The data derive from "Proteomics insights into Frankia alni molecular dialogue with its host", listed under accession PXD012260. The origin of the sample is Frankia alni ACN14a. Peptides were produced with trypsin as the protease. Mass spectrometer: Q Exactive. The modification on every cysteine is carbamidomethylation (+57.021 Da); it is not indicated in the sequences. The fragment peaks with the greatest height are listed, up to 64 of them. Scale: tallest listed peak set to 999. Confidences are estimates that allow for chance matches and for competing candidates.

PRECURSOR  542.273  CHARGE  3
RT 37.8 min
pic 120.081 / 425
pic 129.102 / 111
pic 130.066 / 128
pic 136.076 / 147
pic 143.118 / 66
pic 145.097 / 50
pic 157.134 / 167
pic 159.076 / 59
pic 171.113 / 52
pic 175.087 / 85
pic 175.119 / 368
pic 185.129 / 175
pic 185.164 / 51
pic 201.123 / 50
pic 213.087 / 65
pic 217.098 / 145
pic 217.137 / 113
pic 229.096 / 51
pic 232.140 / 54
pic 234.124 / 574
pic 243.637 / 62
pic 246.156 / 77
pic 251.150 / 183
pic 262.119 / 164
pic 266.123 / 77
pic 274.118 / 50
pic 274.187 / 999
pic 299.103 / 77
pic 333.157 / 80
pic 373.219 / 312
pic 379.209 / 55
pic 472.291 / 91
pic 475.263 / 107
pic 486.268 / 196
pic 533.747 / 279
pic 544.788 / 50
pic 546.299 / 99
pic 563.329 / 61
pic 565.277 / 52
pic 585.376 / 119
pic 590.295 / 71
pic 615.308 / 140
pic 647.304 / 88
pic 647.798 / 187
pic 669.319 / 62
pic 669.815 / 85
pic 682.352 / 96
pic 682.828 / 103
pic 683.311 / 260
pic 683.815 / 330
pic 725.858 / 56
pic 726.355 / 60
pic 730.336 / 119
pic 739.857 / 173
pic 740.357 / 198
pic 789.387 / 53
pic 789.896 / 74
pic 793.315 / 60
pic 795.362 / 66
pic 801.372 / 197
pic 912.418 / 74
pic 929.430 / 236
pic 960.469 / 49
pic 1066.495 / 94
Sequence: NFAILHQADEPDVR
Chance of being right: 0.99
PTMs: none; Molecular formula: C71H109N21O23; Theoretical neutral mass: 1623.8005 Da; Explained intensity: 55%; Bonds covered: 11 of 13; Source protein: HipA protein (FRAAL0260, Q0RU08); Taxon: Frankia alni; Neutral mass: 1623.797 Da
Ions assigned: 120.081 immonium F; 157.134 internal AI-CO; 175.119 y1; 185.129 internal AI; 213.087 internal PD; 234.124 a2; 243.637 y4(2+); 251.150 internal LH; 262.119 b2; 266.123 internal HQ; 274.187 y2; 333.157 b3; 379.209 internal LHQ; 486.268 y4; 533.747 y9(2+); 590.295 y10(2+); 615.308 y5; 682.352 y12(2+); 725.858 b13(2+); 726.355 b13(2+) iso1; 730.336 y6; 801.372 y7; 912.418 y8-NH3; 929.430 y8; 1066.495 y9